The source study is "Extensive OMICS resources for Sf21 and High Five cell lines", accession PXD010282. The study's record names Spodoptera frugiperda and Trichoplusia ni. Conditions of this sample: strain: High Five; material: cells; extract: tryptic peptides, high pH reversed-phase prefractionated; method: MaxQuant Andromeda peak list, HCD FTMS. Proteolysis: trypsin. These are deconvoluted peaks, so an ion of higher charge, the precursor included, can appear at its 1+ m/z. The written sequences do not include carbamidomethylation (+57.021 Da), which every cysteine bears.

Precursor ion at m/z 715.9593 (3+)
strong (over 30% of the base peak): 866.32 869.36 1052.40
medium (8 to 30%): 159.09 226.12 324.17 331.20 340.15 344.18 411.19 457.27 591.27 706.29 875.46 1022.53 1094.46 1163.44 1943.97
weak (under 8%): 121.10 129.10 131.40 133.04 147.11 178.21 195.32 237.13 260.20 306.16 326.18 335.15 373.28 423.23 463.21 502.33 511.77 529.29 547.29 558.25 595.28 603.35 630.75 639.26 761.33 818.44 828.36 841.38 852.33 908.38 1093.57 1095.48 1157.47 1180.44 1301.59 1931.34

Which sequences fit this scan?
1. SVHVGDCNPQWCDQQCR	very high

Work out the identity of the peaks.
133.04 [immonium C(cam)], 159.09 [immonium W], 226.12 [int(PQ)], 237.13 [int(VH)], 306.16 [b3-H2O+], 324.17 [b3+], 335.15 [y2+], 423.23 [b4+], 463.21 [y3+], 591.27 [y4+], 595.28 [b6+], 630.75 [y9-NH3++], 639.26 [y9++], 706.29 [y5+], 852.33 [b8-NH3+], 866.32 [y6+], 869.36 [b8+], 1052.40 [y7+], 1094.46 [b10+], 1163.44 [y8-NH3+], 1180.44 [y8+]

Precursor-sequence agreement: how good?
Error -0.7 ppm vs. calculated m/z 715.9598.

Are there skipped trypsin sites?
Missed sites: 0.

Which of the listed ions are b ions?
b3, b4, b6, b8 and b10.

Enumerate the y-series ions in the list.
y2, y3, y4, y5, y6, y7, y8 and y9.